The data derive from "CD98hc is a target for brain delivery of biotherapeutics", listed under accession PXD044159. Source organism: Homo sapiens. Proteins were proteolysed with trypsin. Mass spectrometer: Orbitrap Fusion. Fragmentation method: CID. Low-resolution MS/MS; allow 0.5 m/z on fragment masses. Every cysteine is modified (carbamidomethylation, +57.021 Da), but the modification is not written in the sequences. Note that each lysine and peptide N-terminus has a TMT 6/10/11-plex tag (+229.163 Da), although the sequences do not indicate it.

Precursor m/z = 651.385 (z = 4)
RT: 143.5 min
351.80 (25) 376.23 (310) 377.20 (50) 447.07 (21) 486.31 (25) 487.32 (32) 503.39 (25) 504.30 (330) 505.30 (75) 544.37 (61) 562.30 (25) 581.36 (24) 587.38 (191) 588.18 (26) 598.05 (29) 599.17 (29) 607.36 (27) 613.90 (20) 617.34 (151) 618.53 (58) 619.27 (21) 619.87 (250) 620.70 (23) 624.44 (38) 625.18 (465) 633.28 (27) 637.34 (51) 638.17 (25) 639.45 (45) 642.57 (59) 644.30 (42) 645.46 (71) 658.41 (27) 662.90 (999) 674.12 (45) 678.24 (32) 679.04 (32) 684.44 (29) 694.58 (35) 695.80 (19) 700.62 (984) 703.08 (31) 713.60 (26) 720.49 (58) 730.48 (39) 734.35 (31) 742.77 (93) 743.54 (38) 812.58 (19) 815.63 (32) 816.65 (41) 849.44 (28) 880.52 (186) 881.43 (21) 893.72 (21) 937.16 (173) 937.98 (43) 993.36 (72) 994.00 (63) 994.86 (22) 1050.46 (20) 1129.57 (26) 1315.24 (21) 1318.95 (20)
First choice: KDPQGNGTVAGFELLLQK (prob. 99%)
Mods: only the fixed ones
Calculated mass: 2601.5099 Da
Matched intensity: 35%
Bonds covered: 9 of 17
Species: Homo sapiens
Peak annotations:
376.23 y1
504.30 y2
617.34 y3
730.48 y4
624.44 y9++
674.12 y10++
587.38 b1
742.77 b11++
880.52 b13++
937.16 b14++
486.31 y2-H2O
684.44 b2-H2O
619.87 b8-H2O++
377.20 y1 M+1
505.30 y2 M+1
588.18 b1 M+1
618.53 y3 M+1